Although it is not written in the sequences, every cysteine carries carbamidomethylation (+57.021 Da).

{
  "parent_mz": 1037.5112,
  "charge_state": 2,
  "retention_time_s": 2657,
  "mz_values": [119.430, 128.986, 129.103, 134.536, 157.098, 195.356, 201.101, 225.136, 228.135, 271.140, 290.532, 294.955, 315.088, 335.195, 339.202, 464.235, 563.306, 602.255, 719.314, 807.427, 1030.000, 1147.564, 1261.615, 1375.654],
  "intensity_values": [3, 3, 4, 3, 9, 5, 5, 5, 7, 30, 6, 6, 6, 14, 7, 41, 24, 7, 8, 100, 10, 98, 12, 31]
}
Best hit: GVNIDSLNNPQDPFVESTK, 99%
Precursor error: +3.1 ppm
Bond coverage: 9 of 18
Taxon: Homo sapiens
Precursor neutral mass: 2073.008 Da
Stretches of unproven order: G1-V2, I4-L7, P10-D12, P13-F14, S17-K19
Explained peaks: 335.195 y3+, 464.235 y4+, 563.306 y5+, 807.427 y7+, 1147.564 y10+, 1261.615 y11+, 1375.654 y12+, 157.098 b2+, 271.140 b3+, 129.103 a2+, 228.135 int. NI

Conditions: In terms of species, the sample is from Homo sapiens. MS2 fragmentation method: HCD.